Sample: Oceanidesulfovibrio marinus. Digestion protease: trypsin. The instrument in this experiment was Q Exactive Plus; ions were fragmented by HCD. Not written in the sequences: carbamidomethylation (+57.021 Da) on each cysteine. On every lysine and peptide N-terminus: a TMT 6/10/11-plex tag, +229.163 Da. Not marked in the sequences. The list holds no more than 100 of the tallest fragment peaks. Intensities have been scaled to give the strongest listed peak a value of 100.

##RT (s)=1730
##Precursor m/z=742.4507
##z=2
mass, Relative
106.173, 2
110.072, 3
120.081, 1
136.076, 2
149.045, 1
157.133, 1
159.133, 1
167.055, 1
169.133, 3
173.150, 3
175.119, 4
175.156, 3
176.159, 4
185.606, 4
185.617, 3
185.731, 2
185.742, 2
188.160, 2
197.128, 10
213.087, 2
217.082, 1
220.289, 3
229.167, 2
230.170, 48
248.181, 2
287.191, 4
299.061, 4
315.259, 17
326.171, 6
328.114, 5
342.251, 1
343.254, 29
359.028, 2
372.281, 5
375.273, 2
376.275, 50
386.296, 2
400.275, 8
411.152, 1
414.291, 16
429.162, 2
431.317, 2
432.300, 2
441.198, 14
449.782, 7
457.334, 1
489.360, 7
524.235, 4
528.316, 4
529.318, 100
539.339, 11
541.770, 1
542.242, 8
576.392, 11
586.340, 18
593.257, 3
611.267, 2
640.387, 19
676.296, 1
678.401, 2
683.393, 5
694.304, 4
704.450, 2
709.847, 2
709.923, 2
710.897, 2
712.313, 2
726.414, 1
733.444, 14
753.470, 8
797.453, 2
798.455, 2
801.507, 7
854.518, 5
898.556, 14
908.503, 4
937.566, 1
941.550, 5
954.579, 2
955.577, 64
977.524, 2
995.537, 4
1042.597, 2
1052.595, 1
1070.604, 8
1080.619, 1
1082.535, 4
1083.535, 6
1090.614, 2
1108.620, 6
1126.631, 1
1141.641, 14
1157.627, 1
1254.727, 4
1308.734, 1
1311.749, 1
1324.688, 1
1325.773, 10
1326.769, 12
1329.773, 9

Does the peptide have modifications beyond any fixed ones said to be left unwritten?
No, nothing to report.

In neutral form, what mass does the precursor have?
By the relation M = (m/z − 1.00728) × 2, M is 1482.887 Da.

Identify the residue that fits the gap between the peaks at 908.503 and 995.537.
Peak-to-peak difference 87.034; matches serine (S), residue mass 87.032.

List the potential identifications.
IADGPPQSIK (prob. 99%)

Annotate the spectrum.
cleaved tag	230.17
a1	315.26
b1	343.25
y1	376.28
a2	386.30
b2	414.29
y6^2	449.78
y2	489.36
b3	529.32
y3	576.39
b4	586.34
b5	683.39
y4	704.45
parent-H2O^2	733.44
y5	801.51
y6	898.56
b7	908.50
y7-H2O	937.57
y7	955.58
b8-H2O	977.52
b8	995.54
y8-H2O	1052.60
y8	1070.60
a9	1080.62
b9-H2O	1090.61
b9	1108.62
y9	1141.64

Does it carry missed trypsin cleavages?
None were missed.

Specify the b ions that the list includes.
b1, b2, b3, b4, b5, b7, b8 and b9.